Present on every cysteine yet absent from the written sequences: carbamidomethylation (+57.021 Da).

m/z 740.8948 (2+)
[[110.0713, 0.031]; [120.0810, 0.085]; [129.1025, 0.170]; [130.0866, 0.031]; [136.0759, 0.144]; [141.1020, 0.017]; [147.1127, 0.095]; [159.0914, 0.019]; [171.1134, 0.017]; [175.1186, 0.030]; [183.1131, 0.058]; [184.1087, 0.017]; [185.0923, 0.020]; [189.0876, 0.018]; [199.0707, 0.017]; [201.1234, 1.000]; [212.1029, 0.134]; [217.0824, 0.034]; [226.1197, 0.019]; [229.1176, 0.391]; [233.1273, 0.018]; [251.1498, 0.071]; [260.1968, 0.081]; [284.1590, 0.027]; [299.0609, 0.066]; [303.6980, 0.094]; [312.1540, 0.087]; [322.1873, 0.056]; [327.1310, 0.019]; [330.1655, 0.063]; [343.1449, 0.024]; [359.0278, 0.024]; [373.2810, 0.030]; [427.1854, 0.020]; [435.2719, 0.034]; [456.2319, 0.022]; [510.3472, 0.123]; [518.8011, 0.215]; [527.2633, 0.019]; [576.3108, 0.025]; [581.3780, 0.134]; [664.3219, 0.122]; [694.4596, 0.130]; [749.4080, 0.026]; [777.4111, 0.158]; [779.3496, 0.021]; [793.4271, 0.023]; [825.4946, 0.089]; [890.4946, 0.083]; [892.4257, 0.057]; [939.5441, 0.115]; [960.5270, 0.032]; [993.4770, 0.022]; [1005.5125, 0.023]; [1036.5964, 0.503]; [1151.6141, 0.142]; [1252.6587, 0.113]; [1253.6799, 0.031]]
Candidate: DLTDPNMLAHLLK
Estimated confidence: 99%
Modified residues: none
Precursor mass error: -0.3 ppm
Explained intensity: 76%
Bond coverage: 10 of 12
Protein: Glyceraldehyde-3-phosphate dehydrogenase (gapC, Q8DVV3)
Position in protein: 34-46
Organism: Streptococcus mutans
Precursor neutral mass: 1479.775 Da
Cleavage: one end was not made by the enzyme
Stretches of unproven order: D1-L2, A9-H10
Peak assignments:
- 110.0713: H immonium
- 129.1025: y1-H2O
- 130.0866: y1-NH3
- 147.1127: y1
- 184.1087: internal PN-CO
- 189.0876: internal TD-CO
- 199.0707: internal TD-H2O
- 201.1234: a2
- 212.1029: internal PN
- 217.0824: internal TD
- 229.1176: b2
- 251.1498: internal HL
- 260.1968: y2
- 312.1540: b3-H2O
- 322.1873: internal LAH
- 327.1310: internal DPN
- 330.1655: b3
- 343.1449: internal PNM
- 373.2810: y3
- 427.1854: b4-H2O
- 435.2719: internal LAHL
- 518.8011: y9^2+
- 527.2633: internal PNMLA
- 576.3108: y10^2+
- 581.3780: y5
- 664.3219: internal PNMLAH
- 694.4596: y6
- 825.4946: y7
- 939.5441: y8
- 1036.5964: y9
- 1151.6141: y10
- 1252.6587: y11

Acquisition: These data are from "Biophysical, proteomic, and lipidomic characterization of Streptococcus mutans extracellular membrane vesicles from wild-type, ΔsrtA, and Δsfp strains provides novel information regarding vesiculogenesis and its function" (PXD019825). Sample organism: Streptococcus mutans serotype C. The sample: material: cytoplasmic membrane; medium: Terleckyj defined medium; genotype: srtA deletion. The proteins underwent trypsin digestion. The instrument used was Q Exactive HF.